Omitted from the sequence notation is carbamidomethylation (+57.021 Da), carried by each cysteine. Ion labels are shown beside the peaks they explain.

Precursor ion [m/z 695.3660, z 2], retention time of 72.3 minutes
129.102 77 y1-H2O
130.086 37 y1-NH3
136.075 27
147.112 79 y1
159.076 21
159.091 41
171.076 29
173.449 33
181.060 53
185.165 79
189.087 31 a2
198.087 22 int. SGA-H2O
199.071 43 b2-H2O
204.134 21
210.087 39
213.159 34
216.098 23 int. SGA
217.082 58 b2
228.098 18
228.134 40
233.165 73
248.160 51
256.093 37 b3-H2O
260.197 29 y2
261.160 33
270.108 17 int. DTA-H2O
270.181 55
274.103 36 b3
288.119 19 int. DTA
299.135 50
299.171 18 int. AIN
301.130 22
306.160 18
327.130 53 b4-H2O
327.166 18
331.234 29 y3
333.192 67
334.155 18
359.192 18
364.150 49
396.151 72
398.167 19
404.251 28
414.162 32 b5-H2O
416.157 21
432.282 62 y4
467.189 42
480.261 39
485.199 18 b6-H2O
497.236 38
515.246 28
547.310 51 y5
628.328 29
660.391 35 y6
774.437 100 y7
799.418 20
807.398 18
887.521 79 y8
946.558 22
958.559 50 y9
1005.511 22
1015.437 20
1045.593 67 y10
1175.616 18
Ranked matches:
- ESGASAINIDTAIK: 99%
Modifications: none
Chemical formula: C58H100N16O23
Theoretical neutral mass: 1388.7147 Da
Precursor mass error: +2.0 ppm
Share of listed intensity explained: 45%
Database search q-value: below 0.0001
From protein: Transport energizing protein, ExbD/TolR family (HMPREF0397_1029, D5RCU4)
Protein positions: 132-145
Taxon: Fusobacterium nucleatum
Measured neutral mass: 1388.717 Da
Order taken from the database: E1-S2

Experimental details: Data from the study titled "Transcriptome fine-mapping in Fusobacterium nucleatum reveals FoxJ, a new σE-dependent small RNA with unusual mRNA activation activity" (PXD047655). Origin (species): Fusobacterium nucleatum subsp. nucleatum ATCC 23726. The peptides come from proteins digested with trypsin. MS instrument: Orbitrap Fusion | fragmentation: HCD.